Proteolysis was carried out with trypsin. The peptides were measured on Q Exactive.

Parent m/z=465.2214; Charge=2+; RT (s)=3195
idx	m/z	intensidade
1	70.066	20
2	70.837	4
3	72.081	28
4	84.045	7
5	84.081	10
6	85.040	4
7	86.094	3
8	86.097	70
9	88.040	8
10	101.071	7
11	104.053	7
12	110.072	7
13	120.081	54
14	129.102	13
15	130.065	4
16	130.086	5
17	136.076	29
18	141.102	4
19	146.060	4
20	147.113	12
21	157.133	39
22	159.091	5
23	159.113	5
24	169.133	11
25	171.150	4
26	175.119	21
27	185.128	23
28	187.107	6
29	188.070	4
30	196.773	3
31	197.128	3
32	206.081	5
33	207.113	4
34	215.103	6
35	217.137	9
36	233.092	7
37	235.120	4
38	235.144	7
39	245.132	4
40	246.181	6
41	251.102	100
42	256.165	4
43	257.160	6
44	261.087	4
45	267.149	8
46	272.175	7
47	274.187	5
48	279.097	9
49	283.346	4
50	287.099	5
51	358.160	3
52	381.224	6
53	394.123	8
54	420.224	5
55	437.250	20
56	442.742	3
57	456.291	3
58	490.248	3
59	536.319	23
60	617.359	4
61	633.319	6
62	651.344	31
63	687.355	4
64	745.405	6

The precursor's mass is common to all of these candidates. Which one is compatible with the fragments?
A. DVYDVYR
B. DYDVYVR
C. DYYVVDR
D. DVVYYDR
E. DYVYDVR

B, peptide DYDVYVR. b and y ion matches: 3 for A, 7 for B, 3 for C, 2 for D and 4 for E.

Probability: 99%
Explained peaks:
a2	251.102
y5	651.344
imm. Y	136.076
imm. V	72.081
y4	536.319
y1	175.119
y3	437.250
b2	279.097
a1	88.040
b3	394.123
y2-17	257.160
y2	274.187
y3-17	420.224
b2-18	261.087